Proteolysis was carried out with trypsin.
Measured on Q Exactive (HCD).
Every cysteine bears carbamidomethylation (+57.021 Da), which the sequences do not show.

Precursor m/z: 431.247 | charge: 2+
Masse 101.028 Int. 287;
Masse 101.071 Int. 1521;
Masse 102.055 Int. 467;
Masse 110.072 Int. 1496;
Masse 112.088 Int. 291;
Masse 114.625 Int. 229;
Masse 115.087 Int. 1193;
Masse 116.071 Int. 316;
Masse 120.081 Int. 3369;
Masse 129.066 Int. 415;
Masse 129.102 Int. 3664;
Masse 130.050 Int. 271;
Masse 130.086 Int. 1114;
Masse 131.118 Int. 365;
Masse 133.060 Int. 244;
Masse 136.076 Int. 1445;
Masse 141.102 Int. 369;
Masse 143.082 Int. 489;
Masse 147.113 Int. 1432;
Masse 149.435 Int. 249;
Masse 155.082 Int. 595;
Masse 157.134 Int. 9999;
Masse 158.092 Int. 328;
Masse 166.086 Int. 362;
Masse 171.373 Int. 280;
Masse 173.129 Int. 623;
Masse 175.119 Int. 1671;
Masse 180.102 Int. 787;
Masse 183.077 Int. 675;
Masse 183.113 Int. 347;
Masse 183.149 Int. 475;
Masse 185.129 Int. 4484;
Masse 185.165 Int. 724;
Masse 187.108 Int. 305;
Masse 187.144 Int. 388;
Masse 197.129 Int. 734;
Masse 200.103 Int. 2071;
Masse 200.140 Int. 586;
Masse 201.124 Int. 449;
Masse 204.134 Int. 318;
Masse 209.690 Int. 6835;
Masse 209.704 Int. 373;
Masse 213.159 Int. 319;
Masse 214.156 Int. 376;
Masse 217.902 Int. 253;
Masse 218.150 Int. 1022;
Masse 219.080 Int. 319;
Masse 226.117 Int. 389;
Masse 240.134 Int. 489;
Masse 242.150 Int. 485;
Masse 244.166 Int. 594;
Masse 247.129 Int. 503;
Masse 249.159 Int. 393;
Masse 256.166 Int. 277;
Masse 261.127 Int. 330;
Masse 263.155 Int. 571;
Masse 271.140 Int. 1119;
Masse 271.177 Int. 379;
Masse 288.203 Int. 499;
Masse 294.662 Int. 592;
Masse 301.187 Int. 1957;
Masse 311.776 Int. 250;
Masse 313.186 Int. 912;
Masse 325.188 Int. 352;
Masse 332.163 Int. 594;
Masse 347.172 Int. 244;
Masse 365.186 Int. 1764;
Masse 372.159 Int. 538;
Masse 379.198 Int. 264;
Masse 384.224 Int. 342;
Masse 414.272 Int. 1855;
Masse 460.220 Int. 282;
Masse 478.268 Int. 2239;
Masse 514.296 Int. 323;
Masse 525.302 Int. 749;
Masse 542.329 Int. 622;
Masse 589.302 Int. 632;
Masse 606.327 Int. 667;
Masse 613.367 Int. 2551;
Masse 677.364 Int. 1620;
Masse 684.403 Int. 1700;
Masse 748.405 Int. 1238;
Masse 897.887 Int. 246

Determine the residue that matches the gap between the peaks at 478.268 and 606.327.
The gap amounts to 128.059; the matching residue is glutamine (Q) at residue mass 128.059.

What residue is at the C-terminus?
Lysine (K)

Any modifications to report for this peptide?
Yes, as follows: oxidation on M6.

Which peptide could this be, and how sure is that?
1. LAAQLM[+15.9949]AK 99%

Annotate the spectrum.
101.071 [imm Q] | 129.102 [y1-H2O] | 130.086 [y1-NH3] | 147.113 [y1] | 157.134 [a2] | 185.129 [b2] | 200.140 [y2-H2O] | 201.124 [y2-NH3] | 218.150 [y2] | 256.166 [b3] | 271.140 [AAQ internal] | 301.187 [y3-CH4SO] | 313.186 [AQL internal] | 332.163 [LM[+15.9949]A internal] | 347.172 [y3-H2O] | 365.186 [y3] | 384.224 [b4] | 414.272 [y4-CH4SO] | 460.220 [AQLM[+15.9949] internal] | 478.268 [y4] | 542.329 [y5-CH4SO] | 589.302 [y5-NH3] | 606.327 [y5] | 613.367 [y6-CH4SO] | 677.364 [y6] | 684.403 [y7-CH4SO] | 748.405 [y7]

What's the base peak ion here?
Ion: a2. m/z: 157.134. Corresponds to the first 2 residues (LA), charge 1+, minus CO.

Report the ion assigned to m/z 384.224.
m/z 384.224 is assigned as b4, that is, the first 4 residues (LAAQ), charge 1+.

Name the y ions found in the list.
y1, y2, y3, y4, y5, y6 and y7.